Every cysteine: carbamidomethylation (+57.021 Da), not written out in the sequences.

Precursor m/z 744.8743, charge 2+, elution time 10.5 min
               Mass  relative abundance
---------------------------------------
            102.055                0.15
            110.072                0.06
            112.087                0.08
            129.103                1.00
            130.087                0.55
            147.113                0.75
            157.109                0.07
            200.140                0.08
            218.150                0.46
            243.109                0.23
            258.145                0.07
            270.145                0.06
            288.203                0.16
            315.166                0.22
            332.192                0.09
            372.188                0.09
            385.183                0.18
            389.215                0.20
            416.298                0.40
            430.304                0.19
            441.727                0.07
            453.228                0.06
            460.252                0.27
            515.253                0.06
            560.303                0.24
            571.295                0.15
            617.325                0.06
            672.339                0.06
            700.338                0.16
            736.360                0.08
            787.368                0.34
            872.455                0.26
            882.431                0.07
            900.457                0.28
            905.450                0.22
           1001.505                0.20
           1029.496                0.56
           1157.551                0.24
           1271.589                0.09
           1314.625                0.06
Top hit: RAAGSQESLEAGNAK
Match confidence: 99%
Alternatives: none close
PTMs: none
Molecular formula: C59H101N21O24
Calculated mass: 1487.7328 Da
Precursor mass error: +0.8 ppm
Explained intensity: 81%
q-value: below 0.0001
From protein: Sister chromatid cohesion protein PDS5 homolog A (Pds5a, Q6A026)
Location: 1296-1310
Ion assignments: 147.11 y1 | 218.15 y2 | 332.19 y3 | 389.22 y4 | 460.25 y5 | 571.30 b6 | 700.34 b7 | 787.37 b8 | 900.46 b9 | 1029.50 b10 | 515.25 b10(2+) | 1157.55 b12 | 1271.59 b13 | 129.10 y1-H2O | 130.09 y1-NH3 | 200.14 y2-H2O | 315.17 y3-NH3 | 372.19 y4-NH3 | 1314.63 y14-H2O | 385.18 b8-H2O(2+) | 441.73 b9-H2O(2+) | 672.34 a7 | 872.46 a9 | 1001.51 a10 | 736.36 prec-NH3(2+) | 243.11 internal-AGN | 102.06 imm. E | 112.09 imm. R-NH3

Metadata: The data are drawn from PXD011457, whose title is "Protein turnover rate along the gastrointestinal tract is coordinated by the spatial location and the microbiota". Sample source (organism): Mus musculus. Sample details: fraction: SAX fraction pH 11. The protease used was trypsin. Spectra were acquired by HCD fragmentation.